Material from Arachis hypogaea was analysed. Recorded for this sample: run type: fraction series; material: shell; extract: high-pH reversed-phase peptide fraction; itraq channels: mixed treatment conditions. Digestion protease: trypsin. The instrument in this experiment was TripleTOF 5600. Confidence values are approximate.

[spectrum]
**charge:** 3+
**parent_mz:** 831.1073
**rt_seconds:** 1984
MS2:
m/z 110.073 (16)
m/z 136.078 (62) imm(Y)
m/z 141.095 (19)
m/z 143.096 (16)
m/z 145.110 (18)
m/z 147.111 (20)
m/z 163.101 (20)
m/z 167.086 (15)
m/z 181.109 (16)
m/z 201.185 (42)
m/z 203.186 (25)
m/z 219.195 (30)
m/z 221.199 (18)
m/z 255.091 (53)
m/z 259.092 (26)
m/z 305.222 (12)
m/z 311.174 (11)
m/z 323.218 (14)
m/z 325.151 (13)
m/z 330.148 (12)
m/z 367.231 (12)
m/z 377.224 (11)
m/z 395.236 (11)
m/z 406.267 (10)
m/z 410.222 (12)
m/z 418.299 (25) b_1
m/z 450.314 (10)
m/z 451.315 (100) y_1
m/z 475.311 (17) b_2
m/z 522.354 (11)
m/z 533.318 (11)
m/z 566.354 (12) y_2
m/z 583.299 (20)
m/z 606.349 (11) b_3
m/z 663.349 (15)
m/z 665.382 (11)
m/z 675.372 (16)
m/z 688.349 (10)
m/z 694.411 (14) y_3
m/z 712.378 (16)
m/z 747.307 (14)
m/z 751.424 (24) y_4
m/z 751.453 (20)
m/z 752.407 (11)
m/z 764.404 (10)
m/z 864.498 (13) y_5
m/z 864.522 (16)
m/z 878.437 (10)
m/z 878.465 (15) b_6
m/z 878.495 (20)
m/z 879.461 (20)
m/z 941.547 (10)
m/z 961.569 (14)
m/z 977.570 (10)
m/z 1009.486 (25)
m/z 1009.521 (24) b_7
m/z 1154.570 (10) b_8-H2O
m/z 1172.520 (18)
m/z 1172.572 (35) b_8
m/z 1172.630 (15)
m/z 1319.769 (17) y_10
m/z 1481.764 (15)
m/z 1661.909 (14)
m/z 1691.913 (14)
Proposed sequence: (itraq8)-LGMGTNMYPSASLLGQDK(itraq8), 0.85; (itraq8)-LGMGTNMYPSSALLGQDK(itraq8), 0.05
The fragments do not clearly separate these candidates.
Elemental formula: C94[13C]14H179N27[15N]2O33S2
Theoretical neutral mass: 2490.3072 Da
Mass error: -2.9 ppm
Bonds covered: 11 of 17
Measured neutral mass: 2490.300 Da
Stretches of unproven order: G4-N6, P9-L13